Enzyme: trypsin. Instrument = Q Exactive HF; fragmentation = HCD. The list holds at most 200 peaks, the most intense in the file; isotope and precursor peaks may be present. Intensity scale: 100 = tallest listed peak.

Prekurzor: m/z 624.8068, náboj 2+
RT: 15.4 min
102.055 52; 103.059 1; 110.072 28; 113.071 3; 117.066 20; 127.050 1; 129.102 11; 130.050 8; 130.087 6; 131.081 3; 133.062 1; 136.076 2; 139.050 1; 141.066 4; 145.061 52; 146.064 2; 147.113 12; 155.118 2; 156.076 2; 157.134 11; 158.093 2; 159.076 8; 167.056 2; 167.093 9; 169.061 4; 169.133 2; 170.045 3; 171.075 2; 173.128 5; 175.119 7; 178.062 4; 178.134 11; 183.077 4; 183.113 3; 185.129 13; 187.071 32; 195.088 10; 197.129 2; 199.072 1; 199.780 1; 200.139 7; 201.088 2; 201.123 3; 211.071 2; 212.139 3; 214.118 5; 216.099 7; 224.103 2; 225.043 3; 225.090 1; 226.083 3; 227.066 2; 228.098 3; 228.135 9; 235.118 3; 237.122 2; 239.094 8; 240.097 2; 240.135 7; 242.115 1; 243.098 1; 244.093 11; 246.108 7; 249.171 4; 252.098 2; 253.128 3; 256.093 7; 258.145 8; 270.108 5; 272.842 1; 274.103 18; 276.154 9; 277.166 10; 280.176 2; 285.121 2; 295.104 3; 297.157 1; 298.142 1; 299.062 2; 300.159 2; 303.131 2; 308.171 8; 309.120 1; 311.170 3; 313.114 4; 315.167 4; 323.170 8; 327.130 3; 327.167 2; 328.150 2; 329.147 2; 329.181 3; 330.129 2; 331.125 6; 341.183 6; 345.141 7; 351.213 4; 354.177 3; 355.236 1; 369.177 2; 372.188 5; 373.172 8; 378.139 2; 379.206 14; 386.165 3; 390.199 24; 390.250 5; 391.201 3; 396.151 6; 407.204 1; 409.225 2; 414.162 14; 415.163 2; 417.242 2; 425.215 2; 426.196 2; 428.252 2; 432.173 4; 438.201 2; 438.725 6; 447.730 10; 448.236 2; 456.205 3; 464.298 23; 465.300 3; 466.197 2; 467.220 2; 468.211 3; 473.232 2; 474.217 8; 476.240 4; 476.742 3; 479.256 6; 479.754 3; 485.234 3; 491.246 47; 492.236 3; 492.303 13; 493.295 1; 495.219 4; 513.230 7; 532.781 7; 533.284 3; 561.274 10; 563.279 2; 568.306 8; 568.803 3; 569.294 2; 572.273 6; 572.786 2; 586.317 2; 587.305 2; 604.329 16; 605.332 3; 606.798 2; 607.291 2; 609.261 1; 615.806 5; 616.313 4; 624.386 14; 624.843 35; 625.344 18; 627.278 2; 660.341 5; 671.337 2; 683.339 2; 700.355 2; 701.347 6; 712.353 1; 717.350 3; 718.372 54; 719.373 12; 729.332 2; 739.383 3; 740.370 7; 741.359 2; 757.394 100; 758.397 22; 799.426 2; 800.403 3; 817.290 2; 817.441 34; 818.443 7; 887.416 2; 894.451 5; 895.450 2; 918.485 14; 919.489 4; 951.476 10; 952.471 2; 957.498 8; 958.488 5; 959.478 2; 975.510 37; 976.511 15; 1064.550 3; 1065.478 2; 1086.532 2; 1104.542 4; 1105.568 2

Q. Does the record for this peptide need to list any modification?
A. No modification to report.

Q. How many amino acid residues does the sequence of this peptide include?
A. It has 12 residues.

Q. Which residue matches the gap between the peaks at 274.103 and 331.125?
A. The residue matching the gap of 57.022 is glycine (G), residue mass 57.021.

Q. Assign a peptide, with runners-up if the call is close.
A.
1. SGEGTVNITNEK	0.99

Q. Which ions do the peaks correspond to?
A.
- 102.055: immonium E
- 103.059: immonium E iso1
- 117.066: a2
- 127.050: b2-H2O
- 129.102: y1-H2O
- 130.087: y1-NH3
- 131.081: int(GT-CO)
- 141.066: int(GT-H2O)
- 145.061: b2
- 146.064: b2 iso1
- 147.113: y1
- 159.076: int(GT)
- 169.061: int(GE-H2O)
- 173.128: int(TV-CO)
- 183.113: int(TV-H2O)
- 187.071: int(GE)
- 200.139: int(NI-CO)
- 201.123: int(TV)
- 214.118: int(VN)
- 216.099: int(TN)
- 226.083: int(NE-H2O)
- 228.135: int(NI)
- 244.093: int(NE)
- 246.108: a3
- 256.093: b3-H2O
- 258.145: y2-H2O
- 274.103: b3
- 276.154: y2
- 297.157: int(TVN-H2O)
- 303.131: a4
- 311.170: int(NIT-H2O)
- 313.114: b4-H2O
- 315.167: int(TVN)
- 327.130: int(TNE-H2O)
- 329.181: int(NIT)
- 331.125: b4
- 345.141: int(TNE)
- 372.188: y3-H2O
- 373.172: y3-NH3
- 390.199: y3
- 391.201: y3 iso1
- 409.225: y7²⁺
- 414.162: b5-H2O
- 415.163: b5-H2O iso1
- 428.252: int(TVNI)
- 432.173: b5
- 473.232: y4-H2O
- 474.217: y4-NH3
- 479.256: y9-H2O²⁺
- 479.754: y9-H2O²⁺ iso1
- 491.246: y4
- 513.230: b6-H2O
- 586.317: y5-H2O
- 587.305: y5-NH3
- 604.329: y5
- 605.332: y5 iso1
- 615.806: prec-H2O²⁺
- 616.313: prec-H2O²⁺ iso1
- 627.278: b7-H2O
- 700.355: y6-H2O
- 701.347: y6-NH3
- 718.372: y6
- 719.373: y6 iso1
- 799.426: y7-H2O
- 817.441: y7
- 818.443: y7 iso1
- 918.485: y8
- 919.489: y8 iso1
- 957.498: y9-H2O
- 958.488: y9-NH3
- 975.510: y9
- 976.511: y9 iso1

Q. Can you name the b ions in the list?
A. b2, b3, b4 and b5.

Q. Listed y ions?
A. y1, y2, y3, y4, y5, y6, y7, y8 and y9.

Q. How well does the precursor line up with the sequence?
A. m/z calculated: 624.8070. Resulting error: -0.2 ppm.